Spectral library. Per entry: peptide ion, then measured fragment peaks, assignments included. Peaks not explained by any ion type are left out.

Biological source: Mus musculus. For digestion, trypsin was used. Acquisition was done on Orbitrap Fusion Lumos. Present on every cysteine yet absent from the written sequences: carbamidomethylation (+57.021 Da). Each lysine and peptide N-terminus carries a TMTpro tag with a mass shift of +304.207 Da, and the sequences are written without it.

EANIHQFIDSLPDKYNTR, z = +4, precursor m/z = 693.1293
110.072	999	imm(H)
120.082	107	imm(F)
175.120	101	y1
266.127	92	int(HQ)
305.216	117	whole tag
434.264	77	b1
435.249	164	b5++
493.291	118	y5++
499.274	180	b6++
505.299	88	b2
599.333	103	y7++
619.341	631	b3
699.390	94	y9++
704.427	107	a4
732.424	469	b4
756.910	65	y10++
813.442	87	y11++
886.983	61	y12++
1197.655	95	y7
Chance of being right: 99%

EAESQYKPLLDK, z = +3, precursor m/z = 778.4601
102.056	135	imm(E)
136.076	144	imm(Y)
305.216	752	whole tag
434.261	313	b1
451.324	977	y1
505.301	214	b2
566.348	347	y2
634.337	250	b3
679.438	246	y3
721.374	194	b4
722.901	304	b7++
723.397	307	b7++ M+1
734.453	171	y7-NH3++
849.432	480	b5
889.571	999	y5
1012.497	363	b6
Chance of being right: 99%